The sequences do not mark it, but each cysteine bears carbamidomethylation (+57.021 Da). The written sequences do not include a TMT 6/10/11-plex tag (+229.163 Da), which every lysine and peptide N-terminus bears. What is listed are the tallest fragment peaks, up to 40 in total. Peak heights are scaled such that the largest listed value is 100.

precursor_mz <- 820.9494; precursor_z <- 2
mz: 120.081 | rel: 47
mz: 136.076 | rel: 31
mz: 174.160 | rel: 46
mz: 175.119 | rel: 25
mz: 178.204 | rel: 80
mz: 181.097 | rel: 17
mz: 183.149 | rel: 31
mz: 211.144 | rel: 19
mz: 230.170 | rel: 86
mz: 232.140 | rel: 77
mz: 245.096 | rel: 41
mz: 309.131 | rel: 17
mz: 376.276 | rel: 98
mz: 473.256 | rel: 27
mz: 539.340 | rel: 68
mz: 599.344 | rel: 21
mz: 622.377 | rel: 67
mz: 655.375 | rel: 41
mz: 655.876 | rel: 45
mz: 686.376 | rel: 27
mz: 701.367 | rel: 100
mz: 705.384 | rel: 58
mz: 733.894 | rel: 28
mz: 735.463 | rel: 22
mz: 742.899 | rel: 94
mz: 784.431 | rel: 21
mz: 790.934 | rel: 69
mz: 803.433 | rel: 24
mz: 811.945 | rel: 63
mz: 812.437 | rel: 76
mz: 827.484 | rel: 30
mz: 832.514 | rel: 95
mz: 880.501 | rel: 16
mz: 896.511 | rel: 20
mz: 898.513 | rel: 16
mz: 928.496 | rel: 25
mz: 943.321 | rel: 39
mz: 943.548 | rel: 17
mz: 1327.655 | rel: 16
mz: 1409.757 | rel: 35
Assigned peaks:
m/z 175.119: y1 +R
m/z 232.140: y2 +G
m/z 473.256: b3 +GGE
m/z 701.367: b5 +LD
m/z 928.496: b7 +IN
m/z 599.344: b9++ +LR
m/z 1409.757: b11 +PD
m/z 705.384: b11++
m/z 733.894: b12++ +G
m/z 811.945: precursor-H2O++
m/z 812.437: precursor-NH3++
m/z 230.170: intact tag
Ranked matches:
1) GGELDINLRPDGR 0.99
PTMs: only the fixed ones; Molecular formula: C66[13C]4H118N21[15N]O23; Share of listed intensity explained: 35%; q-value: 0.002; Protein: Phenazine biosynthesis-like domain-containing protein 2 (Pbld2, Q9CXN7); Protein positions: 259-271; Species: Mus musculus

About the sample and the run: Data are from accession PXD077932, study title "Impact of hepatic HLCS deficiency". The biological material was derived from Mus musculus. Sample conditions: run type: fraction series; material: liver; genotype: Hlcs floxed; time: 24 h fasted; tmt mix: eGFP-injected control and iCre-injected Hlcs liver knockout; fraction: 18. The peptides result from digestion with trypsin. Note that the data were acquired on Orbitrap Fusion Lumos with HCD fragmentation.